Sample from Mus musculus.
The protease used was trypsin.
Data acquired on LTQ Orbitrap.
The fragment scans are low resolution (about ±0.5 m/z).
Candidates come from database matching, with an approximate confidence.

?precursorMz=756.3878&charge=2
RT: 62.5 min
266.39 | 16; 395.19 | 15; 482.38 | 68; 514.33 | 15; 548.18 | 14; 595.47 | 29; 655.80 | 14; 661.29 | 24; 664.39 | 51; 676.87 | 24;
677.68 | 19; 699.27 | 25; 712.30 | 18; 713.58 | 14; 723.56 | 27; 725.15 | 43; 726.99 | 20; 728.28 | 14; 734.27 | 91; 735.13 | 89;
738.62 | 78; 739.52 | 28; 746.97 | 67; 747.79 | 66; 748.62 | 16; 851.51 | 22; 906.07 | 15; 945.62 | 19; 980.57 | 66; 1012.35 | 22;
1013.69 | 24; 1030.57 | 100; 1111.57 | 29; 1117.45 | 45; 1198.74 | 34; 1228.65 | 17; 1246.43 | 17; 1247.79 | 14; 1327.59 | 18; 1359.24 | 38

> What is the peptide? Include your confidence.
AIESMEQQLSELK(+6.02) (confident)

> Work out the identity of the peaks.
266.39 y2+
395.19 y3+
482.38 y4+
514.33 b5-H2O+
595.47 y5+
661.29 b6+
664.39 y11++
723.56 y6+
746.97 parent-H2O++
851.51 y7+
980.57 y8+
1030.57 b9+
1111.57 y9+
1117.45 b10+
1198.74 y10+
1228.65 b11-H2O+
1246.43 b11+
1327.59 y11+

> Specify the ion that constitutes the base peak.
At m/z 1030.57: b9+, corresponding to the first 9 residues (AIESMEQQL), charge 1+.

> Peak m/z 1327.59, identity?
The identity of the m/z 1327.59 peak is y11+: the last 11 residues (ESMEQQLSELK), charge 1+.

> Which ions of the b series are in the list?
b6, b9, b10 and b11.